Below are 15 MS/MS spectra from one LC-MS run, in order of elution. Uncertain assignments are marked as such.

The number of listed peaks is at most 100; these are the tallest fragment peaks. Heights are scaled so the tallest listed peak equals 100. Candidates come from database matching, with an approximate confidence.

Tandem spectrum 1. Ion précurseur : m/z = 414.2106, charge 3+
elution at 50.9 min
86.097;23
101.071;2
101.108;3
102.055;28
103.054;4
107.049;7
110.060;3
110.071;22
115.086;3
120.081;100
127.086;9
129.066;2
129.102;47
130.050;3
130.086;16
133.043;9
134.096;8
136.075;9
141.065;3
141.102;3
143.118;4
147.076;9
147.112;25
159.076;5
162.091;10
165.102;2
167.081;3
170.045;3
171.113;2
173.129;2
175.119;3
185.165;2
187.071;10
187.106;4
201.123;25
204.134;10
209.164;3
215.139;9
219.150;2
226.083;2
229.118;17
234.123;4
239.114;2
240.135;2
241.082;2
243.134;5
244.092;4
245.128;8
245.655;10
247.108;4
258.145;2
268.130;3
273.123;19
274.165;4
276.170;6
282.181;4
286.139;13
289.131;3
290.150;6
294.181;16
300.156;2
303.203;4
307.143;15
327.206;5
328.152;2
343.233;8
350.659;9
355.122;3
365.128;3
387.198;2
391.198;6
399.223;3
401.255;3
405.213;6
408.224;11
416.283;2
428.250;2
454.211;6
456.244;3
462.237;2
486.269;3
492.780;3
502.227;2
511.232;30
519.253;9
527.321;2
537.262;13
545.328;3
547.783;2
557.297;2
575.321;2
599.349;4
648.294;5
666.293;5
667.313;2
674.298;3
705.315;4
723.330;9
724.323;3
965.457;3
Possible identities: not identified

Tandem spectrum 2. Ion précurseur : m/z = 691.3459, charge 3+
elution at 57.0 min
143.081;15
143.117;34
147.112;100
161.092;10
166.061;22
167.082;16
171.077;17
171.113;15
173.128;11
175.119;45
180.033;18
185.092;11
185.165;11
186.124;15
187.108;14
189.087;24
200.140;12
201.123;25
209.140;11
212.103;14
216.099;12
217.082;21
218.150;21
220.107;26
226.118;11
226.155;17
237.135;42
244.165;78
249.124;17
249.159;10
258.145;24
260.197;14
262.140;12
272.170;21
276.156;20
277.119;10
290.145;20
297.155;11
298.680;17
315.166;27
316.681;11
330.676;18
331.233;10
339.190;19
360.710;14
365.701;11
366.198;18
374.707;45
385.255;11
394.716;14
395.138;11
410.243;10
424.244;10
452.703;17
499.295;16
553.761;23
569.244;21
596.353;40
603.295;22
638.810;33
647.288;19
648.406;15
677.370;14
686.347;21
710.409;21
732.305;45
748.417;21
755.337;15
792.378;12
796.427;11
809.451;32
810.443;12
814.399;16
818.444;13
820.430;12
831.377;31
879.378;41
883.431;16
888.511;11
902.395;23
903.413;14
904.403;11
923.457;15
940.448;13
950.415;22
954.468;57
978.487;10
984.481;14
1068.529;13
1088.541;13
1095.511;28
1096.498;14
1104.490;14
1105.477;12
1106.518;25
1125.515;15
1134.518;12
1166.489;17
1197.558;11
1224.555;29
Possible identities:
  [Acetyl]-QLKEHAVEGDC[Carbamidomethyl]DFQLLK [30%]
Labelled peaks: 143.081: a(1), 147.112: y(1), 171.077: b(1), 260.197: y(2), 330.676: b(5)-18(2+), 366.198: b(6)-18(2+), 648.406: y(5), 923.457: y(7), 1095.511: y(9), 1224.555: y(10)

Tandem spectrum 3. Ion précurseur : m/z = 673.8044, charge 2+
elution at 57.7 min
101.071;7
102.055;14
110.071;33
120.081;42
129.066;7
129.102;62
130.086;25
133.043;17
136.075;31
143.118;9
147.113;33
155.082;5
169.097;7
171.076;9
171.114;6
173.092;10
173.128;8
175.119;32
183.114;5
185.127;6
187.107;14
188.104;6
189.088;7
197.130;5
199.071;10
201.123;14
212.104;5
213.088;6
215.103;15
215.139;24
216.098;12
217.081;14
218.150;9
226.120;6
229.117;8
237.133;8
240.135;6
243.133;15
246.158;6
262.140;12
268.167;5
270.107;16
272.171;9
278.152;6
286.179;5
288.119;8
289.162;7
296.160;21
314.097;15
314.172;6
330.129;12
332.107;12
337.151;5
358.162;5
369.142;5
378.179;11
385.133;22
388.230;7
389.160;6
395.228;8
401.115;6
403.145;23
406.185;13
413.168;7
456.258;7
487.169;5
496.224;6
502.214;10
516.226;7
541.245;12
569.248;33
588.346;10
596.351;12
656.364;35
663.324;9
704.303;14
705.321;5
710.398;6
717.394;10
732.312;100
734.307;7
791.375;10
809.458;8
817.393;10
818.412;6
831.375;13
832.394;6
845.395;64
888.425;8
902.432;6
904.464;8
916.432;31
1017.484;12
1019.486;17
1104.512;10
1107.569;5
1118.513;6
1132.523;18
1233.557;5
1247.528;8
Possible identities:
  AE[Methyl]DTAIYYC[Carbamidomethyl]AR [90%]
Chemical formula: C58H87N15O20S; Backbone bonds with an ion: 9 of 10; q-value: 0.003
Labelled peaks: 133.043: imm. C(cam), 136.075: imm. Y, 175.119: y(1), 187.107: a(2), 215.103: b(2), 246.158: y(2), 270.107: internal-DTA-18, 288.119: internal-DTA, 330.129: b(3), 389.160: y(3)-17, 406.185: y(3), 413.168: b(4)-18, 502.214: b(5), 569.248: y(4), 732.312: y(5), 845.395: y(6), 916.432: y(7), 1017.484: y(8)

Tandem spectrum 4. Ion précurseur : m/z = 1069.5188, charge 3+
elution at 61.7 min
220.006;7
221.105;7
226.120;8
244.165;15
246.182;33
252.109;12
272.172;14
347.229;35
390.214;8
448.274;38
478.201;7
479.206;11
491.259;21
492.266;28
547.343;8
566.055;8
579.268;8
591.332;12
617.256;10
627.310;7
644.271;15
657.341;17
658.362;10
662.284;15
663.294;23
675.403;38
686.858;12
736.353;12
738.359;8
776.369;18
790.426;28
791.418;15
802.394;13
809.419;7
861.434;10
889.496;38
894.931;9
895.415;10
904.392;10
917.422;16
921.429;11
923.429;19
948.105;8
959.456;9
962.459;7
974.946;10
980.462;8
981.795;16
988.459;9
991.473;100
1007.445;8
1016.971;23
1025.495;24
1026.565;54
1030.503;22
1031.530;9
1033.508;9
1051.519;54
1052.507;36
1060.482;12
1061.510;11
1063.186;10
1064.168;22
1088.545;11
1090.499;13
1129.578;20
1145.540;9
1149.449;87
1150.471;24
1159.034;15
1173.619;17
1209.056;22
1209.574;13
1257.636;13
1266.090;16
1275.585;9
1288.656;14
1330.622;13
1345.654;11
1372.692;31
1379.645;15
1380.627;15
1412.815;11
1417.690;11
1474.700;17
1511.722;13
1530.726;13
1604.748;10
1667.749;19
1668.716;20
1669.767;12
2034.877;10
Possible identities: no reliable match

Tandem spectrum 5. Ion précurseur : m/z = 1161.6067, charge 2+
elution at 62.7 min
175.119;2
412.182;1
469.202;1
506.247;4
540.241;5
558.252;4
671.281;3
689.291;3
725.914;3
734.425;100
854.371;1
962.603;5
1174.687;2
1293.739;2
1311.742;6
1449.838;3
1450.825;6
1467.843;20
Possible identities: unknown

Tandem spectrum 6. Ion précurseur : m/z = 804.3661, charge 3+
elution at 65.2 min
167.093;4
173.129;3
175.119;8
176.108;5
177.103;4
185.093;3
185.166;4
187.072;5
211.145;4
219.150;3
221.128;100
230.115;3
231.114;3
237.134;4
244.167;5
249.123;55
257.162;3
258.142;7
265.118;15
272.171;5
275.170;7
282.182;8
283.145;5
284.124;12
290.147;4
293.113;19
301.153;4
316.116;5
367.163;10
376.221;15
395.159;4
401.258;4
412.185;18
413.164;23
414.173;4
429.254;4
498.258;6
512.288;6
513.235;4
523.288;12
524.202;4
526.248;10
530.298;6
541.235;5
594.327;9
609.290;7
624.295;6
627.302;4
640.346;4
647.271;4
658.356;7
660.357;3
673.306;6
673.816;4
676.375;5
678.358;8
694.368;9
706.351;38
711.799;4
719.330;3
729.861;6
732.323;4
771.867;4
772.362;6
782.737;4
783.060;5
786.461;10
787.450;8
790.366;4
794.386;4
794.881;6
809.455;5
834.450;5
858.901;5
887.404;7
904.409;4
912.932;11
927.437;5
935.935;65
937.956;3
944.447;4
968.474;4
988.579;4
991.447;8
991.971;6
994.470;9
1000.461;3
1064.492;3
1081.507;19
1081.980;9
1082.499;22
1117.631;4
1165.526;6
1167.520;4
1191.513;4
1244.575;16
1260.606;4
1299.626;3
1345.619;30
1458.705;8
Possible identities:
  TFYEPGEEITYSC[Carbamidomethyl]KPGYVS[Formyl]R [90%]
Chemical formula: C108H155N25O36S; Backbone bonds with an ion: 16 of 19; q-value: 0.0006; Protein match: Beta-2-glycoprotein 1 (APOH, P02749); Position in protein: 39-58
Labelled peaks: 175.119: y(1), 187.072: internal-GE, 221.128: a(2), 231.114: b(2)-18, 249.123: b(2), 265.118: internal-TY, 284.124: internal-EPG, 290.147: y(2), 293.113: internal-YE, 316.116: internal-GEE, 412.185: b(3), 413.164: internal-EPGE, 513.235: a(4), 526.248: internal-PGEEI, 541.235: b(4), 609.290: y(5), 627.302: internal-PGEEIT, 673.306: y(11)(2+), 706.351: y(6), 729.861: y(12)(2+), 794.386: y(13)(2+), 794.881: y(13)(2+) isotope, 834.450: y(7), 858.901: y(14)(2+), 887.404: y(15)(2+), 927.437: y(16)-17(2+), 935.935: y(16)(2+), 991.447: y(17)-18(2+), 994.470: y(8), 1000.461: y(17)(2+), 1064.492: y(9)-17, 1081.507: y(9), 1081.980: y(18)(2+), 1167.520: b(10), 1244.575: y(10), 1345.619: y(11), 1458.705: y(12)

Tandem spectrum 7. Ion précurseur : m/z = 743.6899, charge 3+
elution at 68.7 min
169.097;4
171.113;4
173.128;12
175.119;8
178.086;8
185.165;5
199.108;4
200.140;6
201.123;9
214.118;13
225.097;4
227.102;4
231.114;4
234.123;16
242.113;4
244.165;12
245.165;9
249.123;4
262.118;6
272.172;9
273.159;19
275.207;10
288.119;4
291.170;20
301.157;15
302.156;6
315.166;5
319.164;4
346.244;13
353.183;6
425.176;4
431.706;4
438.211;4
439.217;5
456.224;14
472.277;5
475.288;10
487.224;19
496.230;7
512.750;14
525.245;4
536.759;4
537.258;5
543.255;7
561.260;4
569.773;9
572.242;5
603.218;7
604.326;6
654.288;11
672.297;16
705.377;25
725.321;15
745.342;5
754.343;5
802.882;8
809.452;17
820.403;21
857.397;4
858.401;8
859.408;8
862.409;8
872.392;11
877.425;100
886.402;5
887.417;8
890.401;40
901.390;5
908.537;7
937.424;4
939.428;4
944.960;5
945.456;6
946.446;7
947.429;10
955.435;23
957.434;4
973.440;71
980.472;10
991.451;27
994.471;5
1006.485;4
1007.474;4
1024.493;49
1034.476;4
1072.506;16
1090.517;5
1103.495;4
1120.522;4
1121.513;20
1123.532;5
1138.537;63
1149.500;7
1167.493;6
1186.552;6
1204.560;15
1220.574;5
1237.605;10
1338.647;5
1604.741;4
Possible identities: none found

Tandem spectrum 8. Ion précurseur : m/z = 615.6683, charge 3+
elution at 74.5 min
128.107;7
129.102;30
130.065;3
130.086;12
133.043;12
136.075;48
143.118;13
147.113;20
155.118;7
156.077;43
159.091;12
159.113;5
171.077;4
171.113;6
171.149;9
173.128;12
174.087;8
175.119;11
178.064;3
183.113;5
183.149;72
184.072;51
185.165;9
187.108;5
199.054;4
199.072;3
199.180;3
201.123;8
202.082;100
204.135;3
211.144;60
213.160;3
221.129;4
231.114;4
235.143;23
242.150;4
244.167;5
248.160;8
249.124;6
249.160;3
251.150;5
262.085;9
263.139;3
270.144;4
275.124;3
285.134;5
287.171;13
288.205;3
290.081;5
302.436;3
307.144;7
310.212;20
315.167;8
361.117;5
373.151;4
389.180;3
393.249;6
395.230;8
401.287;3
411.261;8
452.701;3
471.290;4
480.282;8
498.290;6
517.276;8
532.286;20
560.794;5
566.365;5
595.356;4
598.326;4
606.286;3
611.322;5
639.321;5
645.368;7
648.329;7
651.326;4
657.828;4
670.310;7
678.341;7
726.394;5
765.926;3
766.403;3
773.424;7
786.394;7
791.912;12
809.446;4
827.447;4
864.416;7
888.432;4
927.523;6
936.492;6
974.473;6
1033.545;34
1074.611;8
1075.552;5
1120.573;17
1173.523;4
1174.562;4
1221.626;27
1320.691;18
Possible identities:
  [Carbamyl]-TGIPIVTSPYQIHFTK [90%]
Chemical formula: C86H133N21O24; Backbone bonds with an ion: 13 of 15; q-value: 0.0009; Protein match: Complement C3 (C3, Q2UVX4); Position in protein: 343-358
Labelled peaks: 129.102: y(1)-18, 130.086: y(1)-17, 136.075: imm. Y, 147.113: y(1), 174.087: a(2), 184.072: b(2)-18, 202.082: b(2), 248.160: y(2), 287.171: a(3), 310.212: internal-PIV, 315.167: b(3), 389.180: internal-PYQ, 395.230: y(3), 411.261: internal-PIVT, 498.290: internal-PIVTS, 517.276: y(8)(2+), 532.286: y(4), 560.794: y(9)(2+), 611.322: y(10)(2+), 639.321: internal-PYQIH, 645.368: y(5), 765.926: y(13)(2+), 773.424: y(6), 786.394: internal-PYQIHF, 936.492: y(7), 1033.545: y(8), 1120.573: y(9), 1221.626: y(10), 1320.691: y(11)

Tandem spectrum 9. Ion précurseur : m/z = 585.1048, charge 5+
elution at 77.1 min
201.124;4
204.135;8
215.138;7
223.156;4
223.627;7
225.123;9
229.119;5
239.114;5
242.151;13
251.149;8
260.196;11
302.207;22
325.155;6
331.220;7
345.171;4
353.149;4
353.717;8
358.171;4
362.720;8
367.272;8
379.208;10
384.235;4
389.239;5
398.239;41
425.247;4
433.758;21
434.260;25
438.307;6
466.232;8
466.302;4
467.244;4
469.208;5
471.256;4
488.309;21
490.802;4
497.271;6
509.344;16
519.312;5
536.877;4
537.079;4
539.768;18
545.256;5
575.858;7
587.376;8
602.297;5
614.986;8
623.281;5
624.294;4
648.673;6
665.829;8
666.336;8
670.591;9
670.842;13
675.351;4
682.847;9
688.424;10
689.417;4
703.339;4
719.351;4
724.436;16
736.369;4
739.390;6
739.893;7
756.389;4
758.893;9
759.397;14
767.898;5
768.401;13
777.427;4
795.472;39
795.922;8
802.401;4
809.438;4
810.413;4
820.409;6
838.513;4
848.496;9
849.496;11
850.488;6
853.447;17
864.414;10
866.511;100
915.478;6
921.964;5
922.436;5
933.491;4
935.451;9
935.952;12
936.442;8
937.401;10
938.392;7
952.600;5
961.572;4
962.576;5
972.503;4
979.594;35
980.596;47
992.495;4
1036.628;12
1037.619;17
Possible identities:
  LQHLENELTHDIITK[Carboxymethyl]FLENEDRR [35%]
Labelled peaks: 223.627: y(3)(2+), 225.123: b(2)-17, 242.151: b(2), 331.220: y(2), 345.171: y(5)(2+), 379.208: b(3), 466.232: y(7)(2+), 536.877: y(21)(5+), 537.079: y(21)(5+) isotope, 539.768: y(8)(2+), 624.294: y(9)-17(2+), 665.829: b(11)(2+), 666.336: b(11)(2+) isotope, 739.893: y(11)(2+), 820.409: b(14)-18(2+), 864.414: b(7)

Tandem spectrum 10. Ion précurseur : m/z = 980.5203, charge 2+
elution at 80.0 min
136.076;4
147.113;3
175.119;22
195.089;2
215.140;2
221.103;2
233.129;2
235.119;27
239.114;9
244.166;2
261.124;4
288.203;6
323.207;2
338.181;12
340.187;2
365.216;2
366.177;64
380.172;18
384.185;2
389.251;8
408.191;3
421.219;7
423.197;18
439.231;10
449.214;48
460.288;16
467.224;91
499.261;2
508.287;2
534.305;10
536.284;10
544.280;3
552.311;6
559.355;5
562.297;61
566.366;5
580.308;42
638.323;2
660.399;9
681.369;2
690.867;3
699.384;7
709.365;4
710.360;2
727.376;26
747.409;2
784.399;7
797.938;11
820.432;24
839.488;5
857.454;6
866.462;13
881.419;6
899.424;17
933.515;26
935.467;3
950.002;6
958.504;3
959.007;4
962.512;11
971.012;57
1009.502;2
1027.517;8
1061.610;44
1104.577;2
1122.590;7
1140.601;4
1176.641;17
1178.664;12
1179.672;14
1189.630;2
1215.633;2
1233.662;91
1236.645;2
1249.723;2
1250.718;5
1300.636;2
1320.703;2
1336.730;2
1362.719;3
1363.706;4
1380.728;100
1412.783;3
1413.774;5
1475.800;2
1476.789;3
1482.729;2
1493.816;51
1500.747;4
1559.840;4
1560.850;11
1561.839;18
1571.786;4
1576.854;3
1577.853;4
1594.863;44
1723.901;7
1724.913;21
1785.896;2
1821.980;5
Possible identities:
  [Formyl]-SLHTLFGDKLC[Carbamidomethyl]TVATLR [75%]
  S[Formyl]LHTLFGDKLC[Carbamidomethyl]TVATLR [15%]
The site of the modification is ambiguous.
Protein match: Albumin (ALB, P02768); Position in protein: 89-105
Labelled peaks, taking the likeliest candidate: 175.119: y(1), 215.140: internal-TL, 221.103: internal-HT-18, 239.114: internal-HT, 288.203: y(2), 338.181: a(3), 366.177: b(3), 389.251: y(3), 439.231: a(4), 449.214: b(4)-18, 460.288: y(4), 467.224: b(4), 552.311: a(5), 559.355: y(5), 562.297: b(5)-18, 580.308: b(5), 660.399: y(6), 690.867: y(12)(2+), 699.384: a(6), 709.365: b(6)-18, 727.376: b(6), 747.409: y(13)(2+), 784.399: b(7), 797.938: y(14)(2+), 820.432: y(7), 857.454: y(15)-18(2+), 866.462: y(15)(2+), 881.419: b(8)-18, 899.424: b(8), 933.515: y(8), 1009.502: b(9)-18, 1027.517: b(9), 1061.610: y(9), 1122.590: b(10)-18, 1140.601: b(10), 1176.641: y(10), 1233.662: y(11), 1300.636: b(11), 1362.719: y(12)-18, 1363.706: y(12)-17, 1380.728: y(12), 1475.800: y(13)-18, 1476.789: y(13)-17, 1482.729: b(13)-18, 1493.816: y(13), 1500.747: b(13), 1571.786: b(14), 1576.854: y(14)-18, 1577.853: y(14)-18 isotope, 1594.863: y(14)

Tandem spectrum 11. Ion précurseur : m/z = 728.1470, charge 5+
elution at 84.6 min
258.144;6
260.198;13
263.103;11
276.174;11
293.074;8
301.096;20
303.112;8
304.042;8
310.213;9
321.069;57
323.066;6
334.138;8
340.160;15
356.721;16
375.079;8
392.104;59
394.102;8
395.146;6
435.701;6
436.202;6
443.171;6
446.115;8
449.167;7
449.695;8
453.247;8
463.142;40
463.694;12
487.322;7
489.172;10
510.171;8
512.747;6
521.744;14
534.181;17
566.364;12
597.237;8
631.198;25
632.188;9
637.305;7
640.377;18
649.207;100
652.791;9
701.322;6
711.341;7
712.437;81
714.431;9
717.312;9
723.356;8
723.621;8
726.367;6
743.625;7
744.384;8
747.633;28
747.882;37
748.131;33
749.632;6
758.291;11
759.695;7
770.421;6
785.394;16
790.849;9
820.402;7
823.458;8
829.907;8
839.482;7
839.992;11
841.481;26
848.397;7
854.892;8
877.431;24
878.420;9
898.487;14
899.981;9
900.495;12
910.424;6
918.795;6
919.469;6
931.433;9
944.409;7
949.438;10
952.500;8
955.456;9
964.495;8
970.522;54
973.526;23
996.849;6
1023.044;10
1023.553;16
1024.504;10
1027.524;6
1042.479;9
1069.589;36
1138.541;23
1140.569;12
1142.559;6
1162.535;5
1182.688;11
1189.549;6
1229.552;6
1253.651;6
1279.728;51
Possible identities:
  C[Carbamidomethyl]C[Carbamidomethyl]AAADPHEC[Carbamidomethyl]YAK[Carboxymethyl]VFDEFKPLVEEPQNLIK [35%]
Labelled peaks: 258.144: internal-AK[Carboxymethyl], 260.198: y(2), 263.103: internal-FD, 293.074: a(2), 303.112: internal-C[Carbamidomethyl]AA, 310.213: internal-PLV, 321.069: b(2), 340.160: internal-PQN, 356.721: y(6)(2+), 392.104: b(3), 453.247: internal-PQNL, 463.142: b(4), 487.322: y(4), 534.181: b(5), 631.198: b(6)-18, 640.377: y(11)(2+), 649.207: b(6), 712.437: y(6), 758.291: internal-PHEC[Carbamidomethyl]YA, 823.458: y(7)-18, 841.481: y(7), 899.981: y(15)(2+), 918.795: y(22)(3+), 952.500: y(8)-18, 964.495: y(23)(3+), 970.522: y(8), 973.526: y(16)(2+), 996.849: y(24)(3+), 1023.044: y(17)(2+), 1023.553: y(17)(2+) isotope, 1069.589: y(9), 1182.688: y(10), 1279.728: y(11)

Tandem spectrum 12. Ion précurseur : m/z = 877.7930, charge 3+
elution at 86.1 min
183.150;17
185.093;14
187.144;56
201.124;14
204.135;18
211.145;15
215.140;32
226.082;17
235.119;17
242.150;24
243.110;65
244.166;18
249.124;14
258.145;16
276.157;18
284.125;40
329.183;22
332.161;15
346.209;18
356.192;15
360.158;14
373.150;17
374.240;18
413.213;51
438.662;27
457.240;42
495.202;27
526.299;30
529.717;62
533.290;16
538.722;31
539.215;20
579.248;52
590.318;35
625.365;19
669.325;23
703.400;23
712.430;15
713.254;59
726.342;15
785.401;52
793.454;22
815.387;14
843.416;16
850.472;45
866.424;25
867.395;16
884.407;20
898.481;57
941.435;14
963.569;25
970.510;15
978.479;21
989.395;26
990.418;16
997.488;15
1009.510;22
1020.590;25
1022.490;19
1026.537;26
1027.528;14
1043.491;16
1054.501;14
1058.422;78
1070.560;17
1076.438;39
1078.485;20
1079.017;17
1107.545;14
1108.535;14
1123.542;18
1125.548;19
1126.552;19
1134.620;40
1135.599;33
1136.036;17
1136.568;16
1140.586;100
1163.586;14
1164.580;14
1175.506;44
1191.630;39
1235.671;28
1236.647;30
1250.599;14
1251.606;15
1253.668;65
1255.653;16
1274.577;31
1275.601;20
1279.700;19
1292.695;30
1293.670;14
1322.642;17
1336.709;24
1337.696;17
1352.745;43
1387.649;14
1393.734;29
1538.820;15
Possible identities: none found

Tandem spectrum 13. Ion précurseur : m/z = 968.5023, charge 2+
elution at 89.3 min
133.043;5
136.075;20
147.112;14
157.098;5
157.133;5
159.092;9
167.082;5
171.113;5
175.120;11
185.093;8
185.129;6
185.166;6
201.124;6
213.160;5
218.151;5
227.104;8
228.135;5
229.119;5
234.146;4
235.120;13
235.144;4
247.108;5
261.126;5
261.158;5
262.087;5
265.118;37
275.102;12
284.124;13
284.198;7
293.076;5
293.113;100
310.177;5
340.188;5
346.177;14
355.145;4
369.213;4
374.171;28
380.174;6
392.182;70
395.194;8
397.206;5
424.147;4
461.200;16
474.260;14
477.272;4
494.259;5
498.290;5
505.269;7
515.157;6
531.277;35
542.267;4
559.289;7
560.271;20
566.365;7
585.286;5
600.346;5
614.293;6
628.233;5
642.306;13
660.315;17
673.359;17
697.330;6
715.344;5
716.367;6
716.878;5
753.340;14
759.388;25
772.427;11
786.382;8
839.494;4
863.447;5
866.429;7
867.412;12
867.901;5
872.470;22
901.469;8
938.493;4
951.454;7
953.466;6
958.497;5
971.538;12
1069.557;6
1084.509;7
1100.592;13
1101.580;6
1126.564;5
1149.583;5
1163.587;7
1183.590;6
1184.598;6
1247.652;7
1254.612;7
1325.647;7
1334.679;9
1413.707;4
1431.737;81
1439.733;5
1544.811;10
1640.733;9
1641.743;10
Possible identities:
  EYVLPSFEVIVEPTE[Carbamidomethyl]K [55%]
  EYVLPSFEVIVE[Carbamidomethyl]PTEK [15%]
The site of the modification is ambiguous.
Labelled peaks, taking the likeliest candidate: 136.075: imm. Y, 147.112: y(1), 157.098: internal-PS-28, 167.082: internal-PS-18, 185.093: internal-PS, 185.166: internal-VL-28, 201.124: internal-EV-28, 213.160: internal-VL, 227.104: internal-EP, 229.119: internal-EV, 265.118: a(2), 275.102: b(2)-18, 293.113: b(2), 374.171: b(3)-18, 392.182: b(3), 461.200: internal-PSFE, 477.272: y(8)-18(2+), 505.269: b(4), 531.277: y(4), 560.271: internal-PSFEV, 642.306: y(5)-18, 660.315: y(5), 673.359: internal-PSFEVI, 716.367: y(12)(2+), 759.388: y(6), 872.470: y(7), 971.538: y(8), 1100.592: y(9), 1247.652: y(10), 1334.679: y(11), 1413.707: y(12)-18, 1431.737: y(12), 1544.811: y(13)

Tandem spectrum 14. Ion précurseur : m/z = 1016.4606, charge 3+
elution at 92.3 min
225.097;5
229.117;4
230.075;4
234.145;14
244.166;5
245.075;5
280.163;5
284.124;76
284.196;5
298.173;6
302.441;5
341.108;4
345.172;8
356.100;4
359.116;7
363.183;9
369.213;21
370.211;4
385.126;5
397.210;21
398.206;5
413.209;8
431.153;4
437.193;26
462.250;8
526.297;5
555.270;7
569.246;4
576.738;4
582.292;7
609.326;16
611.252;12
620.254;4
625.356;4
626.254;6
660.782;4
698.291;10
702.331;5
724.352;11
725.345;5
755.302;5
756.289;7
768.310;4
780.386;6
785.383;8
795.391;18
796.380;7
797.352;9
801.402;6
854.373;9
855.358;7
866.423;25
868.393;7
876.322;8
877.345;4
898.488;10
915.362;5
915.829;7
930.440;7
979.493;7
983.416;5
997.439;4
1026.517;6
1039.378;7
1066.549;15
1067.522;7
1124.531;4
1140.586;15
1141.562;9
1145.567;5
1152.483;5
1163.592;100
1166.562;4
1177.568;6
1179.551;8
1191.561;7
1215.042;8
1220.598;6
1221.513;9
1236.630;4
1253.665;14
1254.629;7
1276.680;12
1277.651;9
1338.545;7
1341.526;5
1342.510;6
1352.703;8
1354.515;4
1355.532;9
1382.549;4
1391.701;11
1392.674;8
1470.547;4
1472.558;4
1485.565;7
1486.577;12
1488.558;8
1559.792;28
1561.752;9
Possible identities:
  SHC[Carbamidomethyl]IAEVE[Carbamidomethyl]NDEM[Oxidation]PADLPSLAADFVESK [50%]
  SHC[Carbamidomethyl]IAE[Carbamidomethyl]VENDEM[Oxidation]PADLPSLAADFVESK [15%]
The site of the modification is ambiguous.
Labelled peaks, taking the likeliest candidate: 225.097: b(2), 234.145: y(2), 280.163: internal-LPS-18, 284.124: internal-PAD, 298.173: internal-LPS, 341.108: internal-NDE-18, 345.172: y(3)-18, 359.116: internal-NDE, 363.183: y(3), 369.213: internal-PSLA, 385.126: b(3), 398.206: y(7)(2+), 462.250: y(4), 569.246: b(5), 582.292: y(11)(2+), 609.326: y(5), 698.291: b(6), 724.352: y(6), 780.386: y(15)(2+), 795.391: y(7), 797.352: b(7), 866.423: y(8), 877.345: b(15)-18(2+), 979.493: y(9), 983.416: b(8), 1066.549: y(10), 1145.567: y(11)-18, 1163.592: y(11), 1276.680: y(12), 1341.526: b(11), 1391.701: y(13), 1470.547: b(12)-18, 1488.558: b(12), 1559.792: y(15)

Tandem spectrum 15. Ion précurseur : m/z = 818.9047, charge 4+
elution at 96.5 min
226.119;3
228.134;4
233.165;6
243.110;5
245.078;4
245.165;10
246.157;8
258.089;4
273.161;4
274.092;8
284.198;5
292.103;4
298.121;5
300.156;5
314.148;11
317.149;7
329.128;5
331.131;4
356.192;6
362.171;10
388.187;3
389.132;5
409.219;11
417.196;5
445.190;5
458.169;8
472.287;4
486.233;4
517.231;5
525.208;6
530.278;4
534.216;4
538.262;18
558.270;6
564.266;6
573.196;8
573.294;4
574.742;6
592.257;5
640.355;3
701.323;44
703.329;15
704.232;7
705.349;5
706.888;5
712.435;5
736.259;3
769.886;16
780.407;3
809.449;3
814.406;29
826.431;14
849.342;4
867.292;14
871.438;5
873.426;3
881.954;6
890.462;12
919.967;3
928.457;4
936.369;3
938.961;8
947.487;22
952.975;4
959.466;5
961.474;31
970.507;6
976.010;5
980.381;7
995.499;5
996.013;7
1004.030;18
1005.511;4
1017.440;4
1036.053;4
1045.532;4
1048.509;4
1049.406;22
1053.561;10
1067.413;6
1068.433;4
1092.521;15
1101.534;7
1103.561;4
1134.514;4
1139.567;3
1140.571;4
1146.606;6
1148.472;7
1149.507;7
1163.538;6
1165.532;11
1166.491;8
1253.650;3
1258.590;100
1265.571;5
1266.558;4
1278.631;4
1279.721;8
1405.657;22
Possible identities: unassigned

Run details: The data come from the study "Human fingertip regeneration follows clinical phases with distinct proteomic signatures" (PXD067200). Sample organism: Homo sapiens. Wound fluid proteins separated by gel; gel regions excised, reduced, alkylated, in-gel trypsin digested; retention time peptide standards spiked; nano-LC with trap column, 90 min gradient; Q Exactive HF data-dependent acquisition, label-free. Recorded for this sample: material: wound fluid; clinical group: fingertip amputation wound; treatment: silicone finger cap. Proteolysis was carried out with trypsin. The mass spectrometer was Q Exactive HF.